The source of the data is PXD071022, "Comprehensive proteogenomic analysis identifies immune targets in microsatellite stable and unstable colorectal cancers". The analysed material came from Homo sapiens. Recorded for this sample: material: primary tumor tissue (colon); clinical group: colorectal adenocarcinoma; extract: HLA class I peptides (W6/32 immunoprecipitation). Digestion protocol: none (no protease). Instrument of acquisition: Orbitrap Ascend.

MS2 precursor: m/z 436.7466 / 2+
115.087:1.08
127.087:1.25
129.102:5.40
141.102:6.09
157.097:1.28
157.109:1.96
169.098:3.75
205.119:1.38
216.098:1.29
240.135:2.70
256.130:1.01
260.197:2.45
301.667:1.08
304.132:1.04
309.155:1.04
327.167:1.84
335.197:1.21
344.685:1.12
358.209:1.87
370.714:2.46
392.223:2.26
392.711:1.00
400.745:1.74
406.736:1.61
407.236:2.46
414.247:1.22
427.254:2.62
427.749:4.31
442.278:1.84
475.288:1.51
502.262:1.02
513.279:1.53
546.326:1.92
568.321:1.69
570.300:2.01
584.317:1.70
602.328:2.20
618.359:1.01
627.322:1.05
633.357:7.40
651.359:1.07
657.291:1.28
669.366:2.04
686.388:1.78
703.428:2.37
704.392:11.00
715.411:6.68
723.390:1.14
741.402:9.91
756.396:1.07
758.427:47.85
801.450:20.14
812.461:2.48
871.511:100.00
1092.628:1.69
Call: APASASQKL, probability 99%
Molecular formula: C37H65N11O13
Calculated mass: 871.4763 Da
Precursor mass error: +2.7 ppm
Matched intensity: 22%
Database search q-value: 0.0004
From protein: Kinesin-like protein KIF22 (KIF22, Q14807)
Interpreted peaks: y2 (260.197), y4 (475.288), y5 (546.326), y6 (633.357), y7 (704.392), y8 (801.450), b2 (169.098), b3 (240.135), b4 (327.167), y7-18 (686.388), y8-18^2 (392.223), y8-17^2 (392.711), b4-18 (309.155), a2 (141.102), internal PAS (256.130)